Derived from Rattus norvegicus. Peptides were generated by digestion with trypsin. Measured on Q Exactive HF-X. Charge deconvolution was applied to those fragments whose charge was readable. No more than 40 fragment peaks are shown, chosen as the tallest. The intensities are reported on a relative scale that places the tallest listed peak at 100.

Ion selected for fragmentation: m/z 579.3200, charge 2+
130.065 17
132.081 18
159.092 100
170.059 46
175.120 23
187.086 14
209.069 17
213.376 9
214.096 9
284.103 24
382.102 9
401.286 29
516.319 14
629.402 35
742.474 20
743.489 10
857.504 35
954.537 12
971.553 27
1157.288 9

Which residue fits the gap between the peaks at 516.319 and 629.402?
The two peaks differ by 113.083; this matches leucine or isoleucine (L/I), residue mass 113.084.

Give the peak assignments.
y1 175.120
y3 401.286
y4 516.319
y5 629.402
y6 742.474
y7 857.504
y8 971.553
y8-NH3 954.537
b2-NH3 284.103
immonium W 159.092

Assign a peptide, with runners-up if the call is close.
WNDILDLLR
Estimated probability: 99%
Other candidates: none close

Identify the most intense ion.
m/z 159.092 is due to immonium W, that is, the immonium ion of tryptophan.

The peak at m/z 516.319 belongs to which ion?
m/z 516.319 is due to y4, that is, the last 4 residues (DLLR), charge 1+.